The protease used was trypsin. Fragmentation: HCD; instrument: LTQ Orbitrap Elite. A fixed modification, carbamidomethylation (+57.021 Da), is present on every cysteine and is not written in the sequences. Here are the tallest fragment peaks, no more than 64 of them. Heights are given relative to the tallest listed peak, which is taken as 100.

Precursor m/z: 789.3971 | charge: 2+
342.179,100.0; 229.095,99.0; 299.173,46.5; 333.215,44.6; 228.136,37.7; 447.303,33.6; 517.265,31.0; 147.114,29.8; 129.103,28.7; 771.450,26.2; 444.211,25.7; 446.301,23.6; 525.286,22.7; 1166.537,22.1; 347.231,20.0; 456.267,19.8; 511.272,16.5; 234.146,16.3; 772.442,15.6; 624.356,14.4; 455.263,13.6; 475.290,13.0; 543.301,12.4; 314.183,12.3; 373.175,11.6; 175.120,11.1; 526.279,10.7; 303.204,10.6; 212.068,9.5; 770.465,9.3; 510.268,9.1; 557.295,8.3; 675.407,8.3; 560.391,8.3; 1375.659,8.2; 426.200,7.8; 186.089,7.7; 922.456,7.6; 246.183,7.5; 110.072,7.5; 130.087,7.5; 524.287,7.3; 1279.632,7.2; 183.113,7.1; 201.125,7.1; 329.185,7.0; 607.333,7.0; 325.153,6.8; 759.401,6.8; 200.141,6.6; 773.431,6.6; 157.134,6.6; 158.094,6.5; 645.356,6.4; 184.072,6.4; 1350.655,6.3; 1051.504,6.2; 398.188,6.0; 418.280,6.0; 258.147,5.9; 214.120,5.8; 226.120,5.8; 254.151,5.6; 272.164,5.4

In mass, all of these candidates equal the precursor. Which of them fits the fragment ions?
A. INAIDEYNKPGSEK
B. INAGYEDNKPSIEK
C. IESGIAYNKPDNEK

(A)

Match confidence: secure
Assigned peaks:
b3 299.173
b2 228.136
y5 517.265
y1 147.114
y1-H2O 129.103
y10 1166.537
y8 922.456
y1-NH3 130.087
y11 1279.632
y7 759.401
a2 200.141
y6 645.356
y12 1350.655
y9 1051.504
y2-H2O 258.147